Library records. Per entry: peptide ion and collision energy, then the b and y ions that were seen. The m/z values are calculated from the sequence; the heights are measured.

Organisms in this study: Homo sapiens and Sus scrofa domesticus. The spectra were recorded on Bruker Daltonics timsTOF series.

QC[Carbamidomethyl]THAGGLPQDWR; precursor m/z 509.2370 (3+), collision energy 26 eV
351.172	46	y5²⁺
356.645	31	b7²⁺
361.198	56	y2
413.187	19	b8²⁺
436.225	14	y7²⁺
461.714	21	b9²⁺
476.225	11	y3
527.203	10	b4
568.783	22	y10²⁺
598.240	25	b5
604.284	58	y4
619.307	24	y11²⁺
655.262	13	b6
699.323	28	y12²⁺
701.337	100	y5
712.283	19	b7
814.421	15	y6
825.367	25	b8
871.442	23	y7
928.464	10	y8
999.501	6	y9

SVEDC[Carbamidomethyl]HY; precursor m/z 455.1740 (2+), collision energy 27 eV
316.150	19	b3
319.140	59	y2
479.171	35	y3
594.198	54	y4
723.240	100	y5
728.267	4	b6
822.309	4	y6

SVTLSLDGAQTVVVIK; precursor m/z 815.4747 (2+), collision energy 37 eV
288.155	48	b3
359.265	37	y3
458.334	64	y4
488.271	100	b5
557.402	49	y5
658.450	45	y6
716.383	48	b7
773.404	53	b8
786.508	52	y7
844.441	72	b9
857.545	55	y8
914.567	36	y9
1029.594	38	y10
1073.547	36	b11
1142.678	41	y11
1172.616	56	b12
1229.710	48	y12
1271.684	26	b13

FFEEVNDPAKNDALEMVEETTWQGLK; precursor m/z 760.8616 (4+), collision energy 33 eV
295.144	58	b2
317.218	23	y3
366.706	77	y6²⁺
445.277	8	y4
553.229	77	b4
631.356	40	y5
646.301	89	b11²⁺
725.848	88	y12²⁺
732.404	66	y6
739.333	100	b13²⁺
766.341	47	b6
795.875	57	b14²⁺
833.452	46	y7
860.397	54	b15²⁺
881.368	73	b7
925.917	79	b16²⁺
962.494	8	y8
978.420	54	b8
1039.972	64	b18²⁺
1091.537	29	y9
1190.605	27	y10

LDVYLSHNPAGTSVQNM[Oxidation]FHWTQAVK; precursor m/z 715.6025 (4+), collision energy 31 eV
229.118	57	b2
328.187	37	b3
445.277	52	y4
546.325	36	y5
555.783	50	b10²⁺
584.293	57	b11²⁺
639.308	56	y10²⁺
678.333	25	b13²⁺
703.338	54	y11²⁺
732.404	55	y6
752.872	100	y12²⁺
796.388	43	y13²⁺
846.912	62	y14²⁺
869.463	13	y7
875.422	34	y15²⁺
942.468	34	b8
959.467	55	y17²⁺
1016.489	40	y18²⁺
1016.531	48	y8
1128.534	47	y20²⁺
1167.579	31	b11

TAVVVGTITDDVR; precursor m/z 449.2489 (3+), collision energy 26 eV
272.160	26	b3
274.187	29	y2
303.148	20	y5²⁺
371.229	29	b4
389.214	3	y3
470.297	9	b5
488.259	20	y9²⁺
504.241	30	y4
527.319	32	b6
605.289	100	y5
628.366	12	b7
718.373	20	y6
819.421	20	y7
876.442	14	y8
975.511	14	y9

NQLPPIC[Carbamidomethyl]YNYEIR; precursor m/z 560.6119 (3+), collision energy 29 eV
243.109	47	b2
288.203	52	y2
290.658	57	y4²⁺
356.193	47	b3
417.246	59	y3
453.246	34	b4
509.227	48	y7²⁺
550.298	62	b5
580.309	60	y4
662.821	100	y10²⁺
663.382	56	b6
694.352	23	y5
823.413	33	b7
857.415	59	y6
986.476	25	b8
1017.446	68	y7
1100.519	14	b9
1227.583	27	y9

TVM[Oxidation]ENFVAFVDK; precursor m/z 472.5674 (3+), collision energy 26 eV
262.140	56	y2
361.208	28	y3
508.277	23	y4
579.314	100	y5
591.244	47	b5
678.382	26	y6
738.313	63	b6
939.493	31	y8

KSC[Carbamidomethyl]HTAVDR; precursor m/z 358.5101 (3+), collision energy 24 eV
290.146	40	y2
307.639	31	b5²⁺
349.683	35	y6²⁺
389.214	40	y3
460.251	27	y4
473.214	26	y8²⁺
513.224	22	b4
561.299	100	y5
698.358	15	y6

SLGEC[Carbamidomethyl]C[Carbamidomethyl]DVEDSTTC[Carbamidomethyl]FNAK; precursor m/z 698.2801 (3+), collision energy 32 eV
258.145	71	b3
332.193	74	y3
387.187	53	b4
479.261	47	y4
547.218	80	b5
586.748	91	y10²⁺
639.292	59	y5
707.249	53	b6
740.340	51	y6
822.276	56	b7
841.387	11	y7
921.344	49	b8
928.419	100	y8
1043.446	60	y9
1050.387	38	b9
1172.489	65	y10